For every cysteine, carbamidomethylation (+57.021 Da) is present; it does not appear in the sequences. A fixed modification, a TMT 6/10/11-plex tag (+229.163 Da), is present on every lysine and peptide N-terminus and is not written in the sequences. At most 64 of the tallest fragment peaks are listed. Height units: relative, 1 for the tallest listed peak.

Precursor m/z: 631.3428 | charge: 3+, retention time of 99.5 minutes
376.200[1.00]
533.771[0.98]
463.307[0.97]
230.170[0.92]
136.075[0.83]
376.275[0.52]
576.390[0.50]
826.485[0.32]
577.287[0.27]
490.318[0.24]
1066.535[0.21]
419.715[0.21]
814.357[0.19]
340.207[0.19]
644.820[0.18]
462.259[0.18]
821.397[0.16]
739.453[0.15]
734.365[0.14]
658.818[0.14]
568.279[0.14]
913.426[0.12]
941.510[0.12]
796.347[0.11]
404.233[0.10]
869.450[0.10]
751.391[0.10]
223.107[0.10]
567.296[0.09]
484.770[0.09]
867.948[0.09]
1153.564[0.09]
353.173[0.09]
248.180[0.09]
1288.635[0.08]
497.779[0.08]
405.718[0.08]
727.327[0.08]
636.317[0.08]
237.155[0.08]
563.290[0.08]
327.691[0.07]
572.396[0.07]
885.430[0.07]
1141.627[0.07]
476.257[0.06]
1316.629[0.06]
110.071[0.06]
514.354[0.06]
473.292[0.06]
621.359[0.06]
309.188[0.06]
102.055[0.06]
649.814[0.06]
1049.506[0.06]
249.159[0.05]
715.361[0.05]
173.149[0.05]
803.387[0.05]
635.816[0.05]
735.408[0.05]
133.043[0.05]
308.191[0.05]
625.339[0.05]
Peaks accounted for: 136.08 is immonium Y, 230.17 is tag ion, 237.16 is b2 2+, 376.20 is b4 2+, 376.28 is y1, 419.72 is b5 2+, 463.31 is y2, 476.26 is b6 2+, 533.77 is b7 2+, 568.28 is b8-H2O 2+, 576.39 is y3, 577.29 is b8 2+, 625.34 is precursor-H2O 3+, 649.81 is b9-H2O 2+, 658.82 is b9 2+, 715.36 is b10 2+, 734.37 is b4-NH3, 739.45 is y4, 751.39 is b4, 821.40 is b5-NH3, 826.49 is y5, 941.51 is y6, 1049.51 is b7-NH3, 1066.54 is b7, 1141.63 is y8, 1153.56 is b8, 1288.64 is a9, 1316.63 is b9
What it could be:
1. SRYDSIDSYLSK, probability 99%
Chemical formula: C78[13C]8H136N18[15N]2O27
Monoisotopic mass: 1891.0093 Da
Error: -1.4 ppm
Explained intensity: 72%
Neutral mass: 1891.007 Da
Probably mixed in: SSYCSVIENMNK, 3+, precursor 630.65. Ions: 404.23 is b2, 490.32 is y2, 567.30 is b3, 621.36 is y3, 727.33 is b4, 814.36 is b5, 913.43 is b6

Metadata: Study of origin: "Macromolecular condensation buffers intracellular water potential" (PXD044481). organism=Mus musculus. Recorded for this sample: material: primary lung fibroblasts; tmt channels: control, hypoosmotic, hyperosmotic, low temperature, high temperature (duplicates) mixed in one run. The protease here was trypsin. MS/MS on Q Exactive, fragmentation by HCD.